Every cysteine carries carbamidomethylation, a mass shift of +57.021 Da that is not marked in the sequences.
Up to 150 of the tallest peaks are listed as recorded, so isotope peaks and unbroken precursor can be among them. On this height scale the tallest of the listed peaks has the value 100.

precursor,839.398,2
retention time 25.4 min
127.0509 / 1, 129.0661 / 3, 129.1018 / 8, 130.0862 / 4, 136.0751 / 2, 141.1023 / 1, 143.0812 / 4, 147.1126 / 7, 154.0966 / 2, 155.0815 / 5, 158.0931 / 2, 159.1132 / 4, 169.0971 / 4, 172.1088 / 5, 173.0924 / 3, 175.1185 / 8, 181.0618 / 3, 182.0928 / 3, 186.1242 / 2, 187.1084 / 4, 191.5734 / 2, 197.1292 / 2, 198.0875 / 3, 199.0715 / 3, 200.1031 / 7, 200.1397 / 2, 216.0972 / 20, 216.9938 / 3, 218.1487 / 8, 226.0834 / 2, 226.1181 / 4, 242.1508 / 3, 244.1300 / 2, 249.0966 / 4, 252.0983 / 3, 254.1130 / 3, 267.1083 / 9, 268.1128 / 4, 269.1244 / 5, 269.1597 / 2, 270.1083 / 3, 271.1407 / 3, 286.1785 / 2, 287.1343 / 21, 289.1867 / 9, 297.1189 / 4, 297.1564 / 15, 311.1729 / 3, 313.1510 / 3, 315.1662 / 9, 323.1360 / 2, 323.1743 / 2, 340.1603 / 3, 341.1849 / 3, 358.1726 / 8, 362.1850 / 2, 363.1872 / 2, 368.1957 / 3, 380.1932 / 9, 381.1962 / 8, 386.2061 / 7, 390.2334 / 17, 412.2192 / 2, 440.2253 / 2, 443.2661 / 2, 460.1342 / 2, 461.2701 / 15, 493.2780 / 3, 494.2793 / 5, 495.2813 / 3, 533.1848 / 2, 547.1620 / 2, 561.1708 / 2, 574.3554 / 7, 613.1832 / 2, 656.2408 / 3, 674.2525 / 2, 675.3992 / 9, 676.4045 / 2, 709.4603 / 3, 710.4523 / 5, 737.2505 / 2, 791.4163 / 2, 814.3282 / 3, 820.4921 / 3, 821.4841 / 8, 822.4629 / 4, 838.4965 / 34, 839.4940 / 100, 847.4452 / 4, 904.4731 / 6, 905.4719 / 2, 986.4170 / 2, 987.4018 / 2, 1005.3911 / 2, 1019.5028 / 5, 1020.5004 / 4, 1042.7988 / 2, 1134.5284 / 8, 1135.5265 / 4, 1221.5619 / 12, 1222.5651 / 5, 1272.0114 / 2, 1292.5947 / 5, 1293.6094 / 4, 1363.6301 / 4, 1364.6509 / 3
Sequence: VSQAASN(+0.98)DNDTLATAAK
Confidence: 0.99
PTMs: deamidation on N7
Theoretical neutral mass: 1676.7853 Da
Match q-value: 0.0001
Species: Proteus mirabilis
Observed mass: 1676.781 Da
Stretches of unproven order: V1-S2, N9-D10
Fragment ions: 147.1126 -> y1, 218.1487 -> y2, 289.1867 -> y3, 390.2334 -> y4, 461.2701 -> y5, 574.3554 -> y6, 675.3992 -> y7, 904.4731 -> y9, 1019.5028 -> y10, 1134.5284 -> y11, 1221.5619 -> y12, 1292.5947 -> y13, 1363.6301 -> y14, 187.1084 -> b2, 315.1662 -> b3, 386.2061 -> b4, 129.1018 -> y1-H2O, 130.0862 -> y1-NH3, 200.1397 -> y2-H2O, 443.2661 -> y5-H2O, 169.0971 -> b2-H2O, 297.1564 -> b3-H2O, 368.1957 -> b4-H2O, 159.1132 -> a2, 226.1181 -> internal ATA-H2O, 244.1300 -> internal ATA, 269.1244 -> internal SQA-H2O, 271.1407 -> internal QAA, 286.1785 -> internal TLA, 287.1343 -> internal SQA, 358.1726 -> internal SQAA, 460.1342 -> internal N(+0.98)DND, 676.4045 -> y7 isotope, 905.4719 -> y9 isotope, 1020.5004 -> y10 isotope, 1135.5265 -> y11 isotope, 1222.5651 -> y12 isotope, 1293.6094 -> y13 isotope

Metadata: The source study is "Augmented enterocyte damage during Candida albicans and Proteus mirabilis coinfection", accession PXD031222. The study's record names Candida albicans and Proteus mirabilis HI4320. Sample conditions: strain: HI4320; medium: KBM cell culture medium; treatment: none (unconditioned medium); time: 5 h. The proteins had been digested by trypsin. Instrument for these spectra: Q Exactive HF.